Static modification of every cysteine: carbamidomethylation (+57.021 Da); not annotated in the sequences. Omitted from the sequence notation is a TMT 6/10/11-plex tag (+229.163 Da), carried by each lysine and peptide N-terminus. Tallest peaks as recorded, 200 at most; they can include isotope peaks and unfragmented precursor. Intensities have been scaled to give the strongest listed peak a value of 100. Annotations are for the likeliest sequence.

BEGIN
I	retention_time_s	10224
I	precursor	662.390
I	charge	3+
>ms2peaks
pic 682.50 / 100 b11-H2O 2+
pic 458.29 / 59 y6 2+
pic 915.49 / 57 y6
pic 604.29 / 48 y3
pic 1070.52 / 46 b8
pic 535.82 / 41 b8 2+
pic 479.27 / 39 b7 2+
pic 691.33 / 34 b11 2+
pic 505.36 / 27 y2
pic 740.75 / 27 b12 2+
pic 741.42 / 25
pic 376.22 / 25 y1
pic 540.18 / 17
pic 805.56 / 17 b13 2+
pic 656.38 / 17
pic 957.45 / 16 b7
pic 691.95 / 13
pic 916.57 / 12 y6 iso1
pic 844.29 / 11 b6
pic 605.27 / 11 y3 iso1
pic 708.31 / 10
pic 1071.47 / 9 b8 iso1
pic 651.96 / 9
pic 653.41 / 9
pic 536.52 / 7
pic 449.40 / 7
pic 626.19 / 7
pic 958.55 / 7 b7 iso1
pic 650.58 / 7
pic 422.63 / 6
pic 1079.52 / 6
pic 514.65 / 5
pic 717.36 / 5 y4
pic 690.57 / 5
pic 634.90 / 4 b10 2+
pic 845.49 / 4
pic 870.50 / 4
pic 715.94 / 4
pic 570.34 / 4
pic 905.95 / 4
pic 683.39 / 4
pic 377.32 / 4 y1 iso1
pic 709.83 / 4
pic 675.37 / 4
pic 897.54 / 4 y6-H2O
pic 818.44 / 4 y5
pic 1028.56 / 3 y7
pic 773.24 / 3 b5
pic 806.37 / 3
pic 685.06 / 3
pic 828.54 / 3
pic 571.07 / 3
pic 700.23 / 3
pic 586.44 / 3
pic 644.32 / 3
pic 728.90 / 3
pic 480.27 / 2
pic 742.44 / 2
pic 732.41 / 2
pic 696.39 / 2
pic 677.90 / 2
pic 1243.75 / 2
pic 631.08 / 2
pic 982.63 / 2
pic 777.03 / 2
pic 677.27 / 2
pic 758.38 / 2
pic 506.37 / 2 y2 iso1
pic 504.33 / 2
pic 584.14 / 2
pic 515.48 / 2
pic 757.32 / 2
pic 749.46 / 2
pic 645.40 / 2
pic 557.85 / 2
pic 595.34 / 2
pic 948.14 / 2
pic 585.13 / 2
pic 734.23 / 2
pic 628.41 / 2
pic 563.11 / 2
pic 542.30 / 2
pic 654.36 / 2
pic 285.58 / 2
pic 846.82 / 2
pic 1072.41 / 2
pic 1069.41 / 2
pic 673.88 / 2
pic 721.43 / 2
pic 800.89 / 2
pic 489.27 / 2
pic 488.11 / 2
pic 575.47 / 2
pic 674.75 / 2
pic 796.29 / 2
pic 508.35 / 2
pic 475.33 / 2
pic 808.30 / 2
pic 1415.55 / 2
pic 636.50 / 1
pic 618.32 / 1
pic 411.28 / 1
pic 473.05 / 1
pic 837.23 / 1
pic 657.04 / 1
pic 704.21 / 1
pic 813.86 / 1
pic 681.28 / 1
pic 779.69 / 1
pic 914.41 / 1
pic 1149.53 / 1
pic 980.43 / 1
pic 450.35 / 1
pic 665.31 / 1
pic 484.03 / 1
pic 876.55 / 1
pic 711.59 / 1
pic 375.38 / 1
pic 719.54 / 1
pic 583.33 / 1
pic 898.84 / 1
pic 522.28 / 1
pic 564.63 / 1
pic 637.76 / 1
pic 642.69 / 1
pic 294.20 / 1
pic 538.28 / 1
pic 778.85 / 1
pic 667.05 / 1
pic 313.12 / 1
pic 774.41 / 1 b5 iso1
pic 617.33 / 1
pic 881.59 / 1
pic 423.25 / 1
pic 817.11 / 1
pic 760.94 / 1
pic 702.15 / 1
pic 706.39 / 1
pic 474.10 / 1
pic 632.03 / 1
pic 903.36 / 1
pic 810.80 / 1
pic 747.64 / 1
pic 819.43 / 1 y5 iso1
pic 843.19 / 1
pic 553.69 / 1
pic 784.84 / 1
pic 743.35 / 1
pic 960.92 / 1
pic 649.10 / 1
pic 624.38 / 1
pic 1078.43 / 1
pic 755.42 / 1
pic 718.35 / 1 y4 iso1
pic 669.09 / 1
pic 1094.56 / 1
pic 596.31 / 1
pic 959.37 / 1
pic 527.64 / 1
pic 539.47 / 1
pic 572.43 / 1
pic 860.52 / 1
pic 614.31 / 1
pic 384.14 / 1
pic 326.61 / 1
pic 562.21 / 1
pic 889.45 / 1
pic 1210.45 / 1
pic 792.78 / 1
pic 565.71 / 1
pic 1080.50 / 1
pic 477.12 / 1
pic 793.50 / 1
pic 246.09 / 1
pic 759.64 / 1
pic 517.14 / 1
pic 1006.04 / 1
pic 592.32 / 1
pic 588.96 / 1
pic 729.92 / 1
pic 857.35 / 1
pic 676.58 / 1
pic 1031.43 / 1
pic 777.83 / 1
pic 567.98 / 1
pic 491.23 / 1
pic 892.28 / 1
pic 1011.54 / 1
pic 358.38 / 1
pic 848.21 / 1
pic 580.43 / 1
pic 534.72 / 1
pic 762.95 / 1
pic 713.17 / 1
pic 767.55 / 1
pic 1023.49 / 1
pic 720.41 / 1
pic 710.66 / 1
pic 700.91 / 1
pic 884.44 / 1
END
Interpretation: DDVDVALLPTIVEK
Chance of being right: 0.99
Formula: C84[13C]8H155N17[15N]2O28
Monoisotopic mass: 1984.1498 Da
Intensity explained: 61%
Bonds covered: 9 of 13
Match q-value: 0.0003
Protein match: PAX3- and PAX7-binding protein 1 (PAXBP1, Q9Y5B6)
Residues: 669-682
Taxon: Homo sapiens

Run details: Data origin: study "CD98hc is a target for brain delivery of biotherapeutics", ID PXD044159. Species sampled: Homo sapiens. Proteolytic enzyme: trypsin. MS/MS on Orbitrap Fusion, fragmentation by CID. MS2 resolution: low (0.5 m/z tolerance).